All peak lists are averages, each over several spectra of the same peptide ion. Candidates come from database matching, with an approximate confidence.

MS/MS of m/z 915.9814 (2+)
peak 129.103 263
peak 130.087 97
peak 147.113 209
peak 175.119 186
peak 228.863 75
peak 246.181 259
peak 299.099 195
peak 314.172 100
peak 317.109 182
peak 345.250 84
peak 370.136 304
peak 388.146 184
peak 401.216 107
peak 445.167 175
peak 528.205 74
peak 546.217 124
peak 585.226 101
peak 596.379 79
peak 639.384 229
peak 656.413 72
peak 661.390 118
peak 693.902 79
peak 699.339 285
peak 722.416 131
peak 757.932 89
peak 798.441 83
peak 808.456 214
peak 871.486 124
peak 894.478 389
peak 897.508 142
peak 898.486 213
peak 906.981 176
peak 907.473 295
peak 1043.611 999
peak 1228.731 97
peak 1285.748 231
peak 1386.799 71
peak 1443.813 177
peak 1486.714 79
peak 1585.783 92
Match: GDT(carb)AGTGGKPATLSTGAVVK
Reliability: 99%
Could also be: none
PTMs: carbamylation on T3; Chemical formula: C76H131N23O29; Monoisotopic mass: 1829.9483 Da; Intensity explained: 72%; Bonds covered: 10 of 19
Peak assignments: {"147.113": "y1", "246.181": "y2", "345.250": "y3", "661.390": "y7", "1043.611": "y11", "1228.731": "y13", "1285.748": "y14", "1386.799": "y15", "693.902": "y15^2", "1443.813": "y16", "722.416": "y16^2", "757.932": "y17^2", "317.109": "b3", "388.146": "b4", "445.167": "b5", "546.217": "b6", "1486.714": "b17", "1585.783": "b18", "129.103": "y1-H2O", "130.087": "y1-NH3", "299.099": "b3-H2O", "370.136": "b4-H2O", "528.205": "b6-H2O", "585.226": "b7-H2O", "699.339": "b16-H2O^2", "906.981": "parent-H2O^2", "907.473": "parent-NH3^2"}

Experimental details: The material is from Escherichia coli. Tandem mass spectra were obtained by HCD.